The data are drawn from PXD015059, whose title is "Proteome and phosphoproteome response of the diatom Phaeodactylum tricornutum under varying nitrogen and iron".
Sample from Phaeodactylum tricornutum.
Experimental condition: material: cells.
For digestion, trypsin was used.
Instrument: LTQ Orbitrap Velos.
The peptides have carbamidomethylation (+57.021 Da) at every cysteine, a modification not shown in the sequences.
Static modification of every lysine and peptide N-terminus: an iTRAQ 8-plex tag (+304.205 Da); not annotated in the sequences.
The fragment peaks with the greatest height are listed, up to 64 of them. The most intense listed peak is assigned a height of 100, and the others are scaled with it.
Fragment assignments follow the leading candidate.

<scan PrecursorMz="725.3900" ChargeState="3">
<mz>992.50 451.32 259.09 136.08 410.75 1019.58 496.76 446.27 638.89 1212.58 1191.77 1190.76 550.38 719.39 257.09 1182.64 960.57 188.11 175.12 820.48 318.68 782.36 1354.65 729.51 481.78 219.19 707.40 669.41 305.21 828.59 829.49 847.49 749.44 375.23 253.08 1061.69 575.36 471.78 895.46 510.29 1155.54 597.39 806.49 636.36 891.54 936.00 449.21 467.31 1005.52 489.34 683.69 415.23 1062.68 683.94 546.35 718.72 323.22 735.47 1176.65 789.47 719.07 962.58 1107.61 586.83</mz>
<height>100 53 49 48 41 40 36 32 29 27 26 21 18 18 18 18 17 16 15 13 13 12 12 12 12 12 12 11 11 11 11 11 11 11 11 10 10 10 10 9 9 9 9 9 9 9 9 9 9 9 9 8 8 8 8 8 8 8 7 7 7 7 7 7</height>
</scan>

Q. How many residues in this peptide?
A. It has 17 residues.

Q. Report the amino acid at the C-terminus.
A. Arginine [R].

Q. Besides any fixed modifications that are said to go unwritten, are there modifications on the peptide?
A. Yep: oxidation on M3.

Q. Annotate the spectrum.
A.
imm(Y)	136.08
y(1)	175.12
intact tag	305.21
b(2)	489.34
y(8)^2+	496.76
b(3)	636.36
parent-18^3+	719.39
b(4)	749.44
y(6)	782.36
b(5)	820.48
b(6)	891.54
y(7)	895.46
b(7)	962.58
y(8)	992.50
b(8)	1019.58
b(9)	1182.64
y(10)	1212.58
y(12)	1354.65

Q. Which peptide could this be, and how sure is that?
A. LAM(+15.99)LAAAGYPLSELYDR
How sure: high, 99%

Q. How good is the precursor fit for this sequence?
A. The deviation from the calculated m/z of 725.3871 is +3.9 ppm.